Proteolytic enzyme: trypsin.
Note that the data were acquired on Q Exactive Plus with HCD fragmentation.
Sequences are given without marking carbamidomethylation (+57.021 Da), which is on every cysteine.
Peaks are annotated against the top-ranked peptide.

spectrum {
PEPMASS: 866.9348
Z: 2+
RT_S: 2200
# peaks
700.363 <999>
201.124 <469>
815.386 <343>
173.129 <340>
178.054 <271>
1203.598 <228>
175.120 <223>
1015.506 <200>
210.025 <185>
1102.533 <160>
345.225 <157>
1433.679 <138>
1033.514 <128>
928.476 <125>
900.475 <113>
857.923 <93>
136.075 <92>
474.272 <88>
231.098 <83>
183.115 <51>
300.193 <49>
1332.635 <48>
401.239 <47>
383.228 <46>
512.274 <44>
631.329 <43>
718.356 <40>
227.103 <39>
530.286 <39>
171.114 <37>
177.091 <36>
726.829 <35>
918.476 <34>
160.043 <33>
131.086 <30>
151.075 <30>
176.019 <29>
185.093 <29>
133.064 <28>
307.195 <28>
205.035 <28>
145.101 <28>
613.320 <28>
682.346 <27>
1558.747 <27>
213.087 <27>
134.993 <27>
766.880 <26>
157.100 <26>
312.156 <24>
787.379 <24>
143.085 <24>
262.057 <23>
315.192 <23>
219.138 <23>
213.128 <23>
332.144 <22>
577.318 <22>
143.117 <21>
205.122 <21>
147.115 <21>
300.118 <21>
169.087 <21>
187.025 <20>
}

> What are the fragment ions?
- 700.36: y6
- 201.12: b2
- 815.39: y7
- 173.13: a2
- 1203.60: y11
- 175.12: y1
- 1015.51: y9
- 1102.53: y10
- 345.23: y3
- 1433.68: y13
- 1033.51: b10
- 928.48: y8
- 900.48: b9-18
- 857.92: prec-18^2
- 474.27: y4
- 231.10: internal TE
- 183.12: b2-18
- 300.19: b3
- 1332.64: y12
- 401.24: b4
- 383.23: b4-18
- 512.27: b5-18
- 631.33: b6
- 718.36: b7
- 227.10: internal PE
- 530.29: b5
- 171.11: internal GI
- 918.48: b9
- 185.09: internal DP-28
- 613.32: b6-18
- 682.35: y6-18
- 1558.75: b15
- 213.09: internal DP
- 766.88: y14^2
- 787.38: b8-18
- 332.14: internal TET
- 143.12: internal GI-28

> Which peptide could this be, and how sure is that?
SLVTETSSLDPEEGIR, 99%

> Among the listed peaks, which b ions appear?
b2, b3, b4, b5, b6, b7, b9, b10 and b15.

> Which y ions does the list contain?
y1, y3, y4, y6, y7, y8, y9, y10, y11, y12, y13 and y14.

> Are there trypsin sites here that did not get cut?
The peptide contains none.

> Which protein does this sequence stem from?
Citrate synthase, mitochondrial (cs, Q553V1), residues 68 to 83.